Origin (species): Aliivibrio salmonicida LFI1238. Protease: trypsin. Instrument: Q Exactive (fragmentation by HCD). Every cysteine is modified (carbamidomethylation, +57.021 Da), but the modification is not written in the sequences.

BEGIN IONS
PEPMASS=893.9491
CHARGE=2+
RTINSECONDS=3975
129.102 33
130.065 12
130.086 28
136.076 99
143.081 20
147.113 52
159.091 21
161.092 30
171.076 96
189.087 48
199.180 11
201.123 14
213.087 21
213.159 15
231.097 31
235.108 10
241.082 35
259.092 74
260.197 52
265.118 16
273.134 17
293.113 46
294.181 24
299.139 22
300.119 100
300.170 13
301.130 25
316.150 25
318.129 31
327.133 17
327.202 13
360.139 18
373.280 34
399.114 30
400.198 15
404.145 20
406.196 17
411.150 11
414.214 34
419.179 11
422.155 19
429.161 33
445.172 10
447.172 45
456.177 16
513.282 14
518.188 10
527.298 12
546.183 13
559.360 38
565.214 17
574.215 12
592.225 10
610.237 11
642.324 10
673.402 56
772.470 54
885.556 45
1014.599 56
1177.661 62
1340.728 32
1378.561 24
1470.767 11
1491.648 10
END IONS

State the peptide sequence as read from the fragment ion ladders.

The precursor appears at m/z 893.9491 with charge 2+; its neutral mass is 1785.884 Da.

Starting from water plus a proton (19.018), the y series reads from the C-terminus:
y1 147.113: +128.095 = K
y2 260.197: +113.084 = L/I
y3 373.280: +113.083 = L/I
y4 559.360: +186.080 = W
y5 673.402: +114.042 = N
y6 772.470: +99.068 = V
y7 885.556: +113.086 = L/I
y8 1014.599: +129.043 = E
y9 1177.661: +163.062 = Y
y10 1340.728: +163.067 = Y
Final y -> MH+: 446.16 = a gap (residues unknown)

b ions read from the N-terminal end; the starting point is a proton (1.007):
b2 189.087: +188.080 = possibly G + M, or S + T (order not shown)
b3 318.129: +129.042 = E
b4 447.172: +129.043 = E
b5 610.237: +163.065 = Y

Result: (188.080 Da)EEYYELVNWLLK, incomplete where a mass is shown. Leu and Ile weigh the same, so both are written L.

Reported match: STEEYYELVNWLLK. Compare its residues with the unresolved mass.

ST accounts for the 188.080 gap (calc. 188.080).
Calculated mass 1785.883 Da; observed 1785.884 Da.

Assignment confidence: near certain
Ions assigned: 147.113 = y1+, 260.197 = y2+, 373.280 = y3+, 559.360 = y4+, 673.402 = y5+, 772.470 = y6+, 885.556 = y7+, 1014.599 = y8+, 1177.661 = y9+, 1340.728 = y10+, 189.087 = b2+, 318.129 = b3+, 447.172 = b4+, 610.237 = b5+, 129.102 = y1-H2O+, 130.086 = y1-NH3+, 171.076 = b2-H2O+, 300.119 = b3-H2O+, 429.161 = b4-H2O+, 592.225 = b5-H2O+, 161.092 = a2+, 419.179 = a4+, 213.087 = internal-TE-H2O, 213.159 = internal-LV, 231.097 = internal-TE, 241.082 = internal-EE-H2O, 259.092 = internal-EE, 265.118 = internal-EY-CO, 273.134 = internal-NW-CO, 293.113 = internal-EY, 299.139 = internal-YY-CO, 300.170 = internal-WL, 301.130 = internal-NW, 327.133 = internal-YY, 327.202 = internal-LVN, 360.139 = internal-TEE, 400.198 = internal-VNW, 404.145 = internal-EEY-H2O, 406.196 = internal-YEL, 414.214 = internal-NWL, 422.155 = internal-EEY, 456.177 = internal-EYY, 513.282 = internal-LVNW, 527.298 = internal-NWLL, 136.076 = immonium Y, 159.091 = immonium W